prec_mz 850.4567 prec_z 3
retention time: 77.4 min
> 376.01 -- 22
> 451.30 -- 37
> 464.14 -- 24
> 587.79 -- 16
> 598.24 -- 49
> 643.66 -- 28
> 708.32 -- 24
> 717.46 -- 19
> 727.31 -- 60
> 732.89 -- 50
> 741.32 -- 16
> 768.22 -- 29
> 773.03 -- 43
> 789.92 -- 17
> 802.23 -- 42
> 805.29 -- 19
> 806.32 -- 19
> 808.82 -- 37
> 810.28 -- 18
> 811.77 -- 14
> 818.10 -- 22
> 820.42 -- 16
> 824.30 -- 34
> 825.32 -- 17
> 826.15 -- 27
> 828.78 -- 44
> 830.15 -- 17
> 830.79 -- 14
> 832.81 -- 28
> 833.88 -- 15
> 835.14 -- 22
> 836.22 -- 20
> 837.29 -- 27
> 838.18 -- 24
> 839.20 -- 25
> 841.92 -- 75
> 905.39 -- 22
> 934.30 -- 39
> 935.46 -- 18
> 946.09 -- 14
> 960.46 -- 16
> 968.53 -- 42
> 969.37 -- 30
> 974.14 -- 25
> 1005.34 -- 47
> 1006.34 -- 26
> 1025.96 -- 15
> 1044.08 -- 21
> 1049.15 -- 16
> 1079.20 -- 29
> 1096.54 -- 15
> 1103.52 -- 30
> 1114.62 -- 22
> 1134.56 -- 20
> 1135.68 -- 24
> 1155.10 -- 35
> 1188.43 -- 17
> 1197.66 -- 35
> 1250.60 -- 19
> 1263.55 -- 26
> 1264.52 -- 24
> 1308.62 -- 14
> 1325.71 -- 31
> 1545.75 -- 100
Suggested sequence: LQEEIQLK[TMTpro]EEAENNLAAFR - 99%
Mods: a TMTpro tag on K8; Calculated mass: 2548.3458 Da; Precursor error: +1.0 ppm; From protein: Desmin (DES, P17661); Position in protein: 194-212; Precursor neutral mass: 2548.348 Da
Ions assigned: 464.14 [y4], 805.29 [y7], 934.30 [y8], 1005.34 [y9], 1134.56 [y10], 1263.55 [y11], 905.39 [y13(2+)], 1025.96 [y15(2+)], 727.31 [y16(3+)], 1155.10 [y17(2+)], 741.32 [b6], 708.32 [b9(2+)], 773.03 [b10(2+)], 808.82 [b11(2+)], 1079.20 [b16(2+)], 1114.62 [b17(2+)], 1188.43 [b18(2+)], 935.46 [y8 M+1], 1006.34 [y9 M+1], 1264.52 [y11 M+1]

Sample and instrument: The sample analysed here came from Homo sapiens. The digest was prepared with trypsin. Instrument: Orbitrap Fusion Lumos (fragmentation by CID). Fragment tolerance: 0.5 m/z.